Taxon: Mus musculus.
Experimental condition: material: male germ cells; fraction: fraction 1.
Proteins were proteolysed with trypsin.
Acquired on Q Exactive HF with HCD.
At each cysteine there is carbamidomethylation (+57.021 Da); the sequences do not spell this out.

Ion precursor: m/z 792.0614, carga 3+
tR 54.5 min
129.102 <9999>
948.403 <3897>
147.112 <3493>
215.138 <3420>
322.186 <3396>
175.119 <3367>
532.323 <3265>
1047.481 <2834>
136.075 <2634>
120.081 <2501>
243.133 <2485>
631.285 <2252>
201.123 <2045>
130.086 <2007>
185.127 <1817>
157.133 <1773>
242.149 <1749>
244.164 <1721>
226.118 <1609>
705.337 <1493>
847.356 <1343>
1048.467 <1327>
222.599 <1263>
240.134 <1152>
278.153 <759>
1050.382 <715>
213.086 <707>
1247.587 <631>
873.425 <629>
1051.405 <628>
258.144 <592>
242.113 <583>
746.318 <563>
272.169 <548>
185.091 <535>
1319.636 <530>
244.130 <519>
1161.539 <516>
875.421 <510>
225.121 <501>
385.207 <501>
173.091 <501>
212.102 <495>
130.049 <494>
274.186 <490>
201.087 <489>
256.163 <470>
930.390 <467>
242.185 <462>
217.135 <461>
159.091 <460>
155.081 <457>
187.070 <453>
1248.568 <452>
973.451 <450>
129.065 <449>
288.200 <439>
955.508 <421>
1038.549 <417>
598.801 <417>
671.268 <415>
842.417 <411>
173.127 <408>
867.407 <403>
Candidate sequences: {"ELIQKDDITASLVTTDHSEMK": "secure"}
Chemical formula: C100H168N26O38S
Monoisotopic mass: 2373.1734 Da
Mass error: -4.6 ppm
Intensity explained: 44%
Bond coverage: 11 of 20
Protein match: Tyrosine-protein phosphatase non-receptor type 23 (Ptpn23, Q6PB44)
Taxon: Mus musculus
Observed mass: 2373.162 Da
Stretches of unproven order: E1-L2, I3-D7, T9-A10, S11-L12, H17-E19
What each peak is: 129.10 [y1-H2O], 130.09 [y1-NH3], 147.11 [y1], 215.14 [a2], 225.12 [b2-H2O], 243.13 [b2], 278.15 [y2], 598.80 [b11-H2O 2+], 631.29 [y5], 746.32 [y6], 842.42 [b7], 847.36 [y7], 930.39 [y8-H2O], 948.40 [y8], 955.51 [b8], 1038.55 [b9-H2O], 1047.48 [y9], 1247.59 [y11]